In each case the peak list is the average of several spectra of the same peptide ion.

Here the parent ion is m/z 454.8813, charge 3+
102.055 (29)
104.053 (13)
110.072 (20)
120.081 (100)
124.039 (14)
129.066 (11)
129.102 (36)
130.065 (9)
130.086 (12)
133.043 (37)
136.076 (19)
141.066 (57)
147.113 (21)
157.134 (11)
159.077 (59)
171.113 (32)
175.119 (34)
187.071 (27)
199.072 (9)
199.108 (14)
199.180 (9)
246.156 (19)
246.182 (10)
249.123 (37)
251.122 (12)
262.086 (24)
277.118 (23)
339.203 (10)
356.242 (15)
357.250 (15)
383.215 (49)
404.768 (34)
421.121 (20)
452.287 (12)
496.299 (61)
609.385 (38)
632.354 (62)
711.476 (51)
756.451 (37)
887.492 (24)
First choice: GEC(cam)EMFIIHAR
P(correct): 99%
Modified residues: carbamidomethylation on C3 | Molecular formula: C58H91N17O17S2 | Cleavages seen: 8 of 10 | Species: Escherichia coli | Stretches of unproven order: G1-E2, C3-E4
Ions assigned:
102.055 (29) E immonium
104.053 (13) M immonium
110.072 (20) H immonium
120.081 (100) F immonium
124.039 (14) ?
129.066 (11) ?
129.102 (36) ?
130.065 (9) ?
130.086 (12) ?
133.043 (37) C(cam) immonium
136.076 (19) ?
141.066 (57) ?
147.113 (21) ?
157.134 (11) ?
159.077 (59) a2
171.113 (32) ?
175.119 (34) y1
187.071 (27) b2
199.072 (9) ?
199.108 (14) ?
199.180 (9) ?
246.156 (19) y2
246.182 (10) ?
249.123 (37) ?
251.122 (12) ?
262.086 (24) ?
277.118 (23) ?
339.203 (10) ?
356.242 (15) ?
357.250 (15) ?
383.215 (49) y3
404.768 (34) ?
421.121 (20) internal C(cam)EM
452.287 (12) ?
496.299 (61) y4
609.385 (38) y5
632.354 (62) ?
711.476 (51) ?
756.451 (37) y6
887.492 (24) y7

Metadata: The sample under study is from Escherichia coli. The technique used to fragment the peptides was HCD.